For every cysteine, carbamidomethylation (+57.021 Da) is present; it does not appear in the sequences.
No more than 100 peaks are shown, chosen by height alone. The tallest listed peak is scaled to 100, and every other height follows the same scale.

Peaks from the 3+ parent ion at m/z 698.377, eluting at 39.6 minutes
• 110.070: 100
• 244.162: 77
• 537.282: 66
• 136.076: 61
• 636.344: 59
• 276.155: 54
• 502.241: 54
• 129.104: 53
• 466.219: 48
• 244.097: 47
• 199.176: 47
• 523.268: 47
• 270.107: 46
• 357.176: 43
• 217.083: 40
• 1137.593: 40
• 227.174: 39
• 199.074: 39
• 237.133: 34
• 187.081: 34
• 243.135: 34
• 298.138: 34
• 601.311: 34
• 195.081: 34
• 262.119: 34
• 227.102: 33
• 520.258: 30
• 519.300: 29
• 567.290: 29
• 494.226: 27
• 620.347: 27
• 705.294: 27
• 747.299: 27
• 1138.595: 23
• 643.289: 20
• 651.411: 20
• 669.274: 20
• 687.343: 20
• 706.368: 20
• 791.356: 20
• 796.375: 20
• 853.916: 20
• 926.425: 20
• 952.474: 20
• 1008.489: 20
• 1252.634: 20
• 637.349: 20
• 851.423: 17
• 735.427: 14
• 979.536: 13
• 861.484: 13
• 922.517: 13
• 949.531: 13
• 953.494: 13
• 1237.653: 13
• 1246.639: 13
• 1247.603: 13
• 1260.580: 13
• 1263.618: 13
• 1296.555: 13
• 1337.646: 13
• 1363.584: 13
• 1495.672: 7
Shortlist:
- ILETGETLVSAGAHLVPEEK (prob. 90%)
PTMs: none; Explained intensity: 19%; Organism: Oryctolagus cuniculus; Measured neutral mass: 2092.109 Da
Labelled peaks:
- 276.155: y2
- 502.241: y4
- 601.311: y5
- 922.517: y8
- 979.536: y9
- 1137.593: y11
- 227.174: b2
- 110.070: imm(H)
- 1138.595: y11 isotope

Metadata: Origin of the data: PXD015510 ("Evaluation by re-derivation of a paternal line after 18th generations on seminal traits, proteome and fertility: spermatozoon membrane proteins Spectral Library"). The sample analysed here came from Oryctolagus cuniculus cuniculus. The sample: strain: paternal line R; material: spermatozoa. Proteolysis: trypsin. Mass spectrometer used: TripleTOF 5600.